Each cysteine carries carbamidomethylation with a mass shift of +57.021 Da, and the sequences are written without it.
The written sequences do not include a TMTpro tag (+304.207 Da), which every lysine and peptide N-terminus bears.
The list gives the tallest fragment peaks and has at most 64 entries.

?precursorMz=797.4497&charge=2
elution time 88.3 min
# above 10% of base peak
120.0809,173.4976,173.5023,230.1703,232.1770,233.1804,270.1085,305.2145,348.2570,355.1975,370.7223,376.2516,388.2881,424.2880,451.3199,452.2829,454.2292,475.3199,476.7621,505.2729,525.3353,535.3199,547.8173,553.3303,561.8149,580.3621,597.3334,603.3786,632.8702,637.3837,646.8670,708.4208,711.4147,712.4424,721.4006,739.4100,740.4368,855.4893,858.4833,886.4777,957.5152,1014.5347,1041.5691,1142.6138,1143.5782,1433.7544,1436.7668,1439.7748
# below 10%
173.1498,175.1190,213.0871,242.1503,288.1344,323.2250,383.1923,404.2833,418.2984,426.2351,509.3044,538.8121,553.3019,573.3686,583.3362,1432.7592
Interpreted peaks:
m/z 120.0809: Imm-F
m/z 288.1344: internal TW
m/z 305.2145: intact tag
m/z 424.2880: a1
m/z 451.3199: y1
m/z 452.2829: b1
m/z 525.3353: a2
m/z 535.3199: b2-H2O
m/z 553.3303: b2
m/z 580.3621: y2
m/z 637.3837: y3
m/z 708.4208: y4
m/z 711.4147: a3
m/z 721.4006: b3-H2O
m/z 739.4100: b3
m/z 855.4893: y5
m/z 858.4833: a4
m/z 886.4777: b4
m/z 957.5152: b5
m/z 1014.5347: b6
m/z 1041.5691: y6
m/z 1142.6138: y7
m/z 1143.5782: b7
Match: FTWFAGEK
Conf.: 99%
Alternative assignments: none found
Modifications: only the fixed ones | Elemental formula: C65[13C]14H114N12[15N]4O18 | Share of listed intensity explained: 46% | Source protein: Glutathione S-transferase Mu 5 (Gstm5, Q9Z1B2) | Organism: Rattus norvegicus | Precursor neutral mass: 1592.885 Da | Stretches of unproven order: none

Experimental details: Sample from Rattus norvegicus. Conditions of this sample: material: whole brain. Proteolytic enzyme: trypsin. Measured on Orbitrap Fusion (HCD).